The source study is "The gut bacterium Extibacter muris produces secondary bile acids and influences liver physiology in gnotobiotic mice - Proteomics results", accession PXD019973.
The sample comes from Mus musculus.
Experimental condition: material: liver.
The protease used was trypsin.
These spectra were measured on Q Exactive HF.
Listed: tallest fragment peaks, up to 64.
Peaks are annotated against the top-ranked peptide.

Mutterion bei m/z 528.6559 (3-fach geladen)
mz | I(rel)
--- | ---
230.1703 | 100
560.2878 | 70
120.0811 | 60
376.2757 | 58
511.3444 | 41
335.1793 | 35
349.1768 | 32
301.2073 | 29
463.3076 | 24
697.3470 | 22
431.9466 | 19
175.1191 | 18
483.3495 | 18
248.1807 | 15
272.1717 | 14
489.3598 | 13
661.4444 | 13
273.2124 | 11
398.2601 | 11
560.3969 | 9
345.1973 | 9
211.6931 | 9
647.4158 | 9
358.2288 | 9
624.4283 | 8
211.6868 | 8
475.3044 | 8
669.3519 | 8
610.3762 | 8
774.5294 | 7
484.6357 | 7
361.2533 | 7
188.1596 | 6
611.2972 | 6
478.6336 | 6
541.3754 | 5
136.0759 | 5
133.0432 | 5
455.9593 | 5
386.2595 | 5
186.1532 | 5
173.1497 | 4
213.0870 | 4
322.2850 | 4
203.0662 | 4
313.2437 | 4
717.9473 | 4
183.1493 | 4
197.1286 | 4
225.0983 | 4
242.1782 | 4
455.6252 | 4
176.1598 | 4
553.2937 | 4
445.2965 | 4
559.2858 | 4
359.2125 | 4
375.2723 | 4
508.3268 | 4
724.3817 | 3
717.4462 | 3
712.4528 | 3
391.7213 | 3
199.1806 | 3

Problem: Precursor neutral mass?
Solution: With 1.00728 as the proton mass, (m/z − 1.00728) × 3 = 1582.946 Da.

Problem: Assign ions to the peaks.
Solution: 376.28: y1, 489.36: y2, 560.40: y3, 661.44: y4, 774.53: y5, 358.23: b1, 560.29: b3, 697.35: b4, 349.18: b4^2, 669.35: a4, 230.17: whole tag

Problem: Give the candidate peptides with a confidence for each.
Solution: (tmt)-QSDHILTALK(tmt) 0.99

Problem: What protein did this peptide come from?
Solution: Ras GTPase-activating-like protein IQGAP2 (Iqgap2, Q3UQ44), residues 553 to 562.

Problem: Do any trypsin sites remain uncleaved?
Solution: Missed cleavages: none.